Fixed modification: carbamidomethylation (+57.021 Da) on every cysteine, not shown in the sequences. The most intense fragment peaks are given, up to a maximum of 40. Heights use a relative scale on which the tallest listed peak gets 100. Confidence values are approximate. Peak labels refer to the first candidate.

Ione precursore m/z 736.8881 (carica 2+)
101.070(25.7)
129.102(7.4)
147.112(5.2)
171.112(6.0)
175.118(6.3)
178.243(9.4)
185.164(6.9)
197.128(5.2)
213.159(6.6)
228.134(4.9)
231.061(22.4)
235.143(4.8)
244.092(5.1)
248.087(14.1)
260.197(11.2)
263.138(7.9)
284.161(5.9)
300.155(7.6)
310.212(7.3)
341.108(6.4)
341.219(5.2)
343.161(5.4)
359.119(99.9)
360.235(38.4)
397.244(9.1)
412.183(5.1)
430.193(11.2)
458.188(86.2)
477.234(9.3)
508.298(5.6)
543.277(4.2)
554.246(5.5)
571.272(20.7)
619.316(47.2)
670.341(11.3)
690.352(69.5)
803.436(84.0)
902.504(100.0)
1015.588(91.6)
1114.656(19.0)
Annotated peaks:
* 902.50 = y(9)
* 359.12 = b(3)
* 1015.59 = y(10)
* 458.19 = b(4)
* 803.44 = y(8)
* 690.35 = y(7)
* 619.32 = y(6)
* 360.24 = y(3)
* 101.07 = Q immonium
* 231.06 = b(2)
* 571.27 = b(5)
* 1114.66 = y(11)
* 670.34 = b(6)
* 430.19 = a(4)
* 185.16 = internal VI-CO
* 213.16 = internal VI
* 341.11 = b(3)-H2O
* 175.12 = y(1)
* 508.30 = y(10)²⁺
* 554.25 = b(5)-NH3
* 343.16 = internal DQV
* 341.22 = internal QVI
* 244.09 = internal DQ
* 228.13 = internal QV
* 543.28 = a(5)
Top hit: DDQVIVLAGSDKGR (confidence 0.99)
Formula: C61H105N19O23; Theoretical neutral mass: 1471.7631 Da; Backbone bonds with an ion: 9 of 13; Taxon: Prevotella intermedia; Observed mass: 1471.762 Da; Order taken from the database: G9-D11, K12-G13

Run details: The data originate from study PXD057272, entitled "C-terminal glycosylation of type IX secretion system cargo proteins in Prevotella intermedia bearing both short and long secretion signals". Sample organism: Prevotella intermedia ATCC 25611 = DSM 20706. Experimental condition: strain: ATCC 25611; medium: brain-heart infusion and tryptic soy broth with hemin, vitamin K and cysteine; time: 24 h growth. The enzyme used for digestion was trypsin. Instrument used: Orbitrap Fusion Lumos.